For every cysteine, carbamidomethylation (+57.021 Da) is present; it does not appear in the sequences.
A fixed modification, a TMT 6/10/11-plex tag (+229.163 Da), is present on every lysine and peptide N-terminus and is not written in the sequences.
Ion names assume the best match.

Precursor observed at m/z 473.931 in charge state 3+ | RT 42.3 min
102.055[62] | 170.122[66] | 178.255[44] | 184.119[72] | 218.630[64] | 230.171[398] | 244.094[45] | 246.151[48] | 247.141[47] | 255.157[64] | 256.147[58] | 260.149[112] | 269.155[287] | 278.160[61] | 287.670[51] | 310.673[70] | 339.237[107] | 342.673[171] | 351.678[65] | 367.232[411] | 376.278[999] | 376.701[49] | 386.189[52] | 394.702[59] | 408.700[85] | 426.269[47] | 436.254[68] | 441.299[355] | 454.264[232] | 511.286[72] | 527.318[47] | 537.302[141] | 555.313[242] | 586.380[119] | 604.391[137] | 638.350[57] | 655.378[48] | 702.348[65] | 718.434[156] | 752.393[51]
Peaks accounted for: 376.278 (y1), 604.391 (y3), 718.434 (y4), 367.232 (b1), 184.119 (b1(2+)), 454.264 (b2), 555.313 (b3), 278.160 (b3(2+)), 702.348 (b4), 351.678 (b4(2+)), 408.700 (b5(2+)), 586.380 (y3-H2O), 436.254 (b2-H2O), 218.630 (b2-H2O(2+)), 537.302 (b3-H2O), 269.155 (b3-H2O(2+)), 638.350 (b4-CH4SO), 342.673 (b4-H2O(2+)), 752.393 (b5-CH4SO), 339.237 (a1), 426.269 (a2), 527.318 (a3), 244.094 (int NE), 102.055 (E immonium), 230.171 (tag ion)
Sequence: HSTM(ox)NEVK
Probability correct: 0.99
Mods: oxidation on M4 | Formula: C54[13C]8H104N14[15N]2O19S | Explained intensity: 78% | Protein: DUF1638 domain-containing protein (Dhaf_4323, B8FUQ8) | Precursor neutral mass: 1418.771 Da | Termini: one end was not made by the enzyme | Order taken from the database: E6-V7

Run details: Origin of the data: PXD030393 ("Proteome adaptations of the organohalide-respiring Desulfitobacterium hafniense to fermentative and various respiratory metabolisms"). The origin of the sample is Desulfitobacterium hafniense DCB-2. Experimental condition: strain: DCB-2; material: cells; extract: OFF-Gel peptide fraction; fraction: 09. Digestion was done with trypsin. Fragmentation by HCD; spectra measured on Orbitrap Fusion Lumos.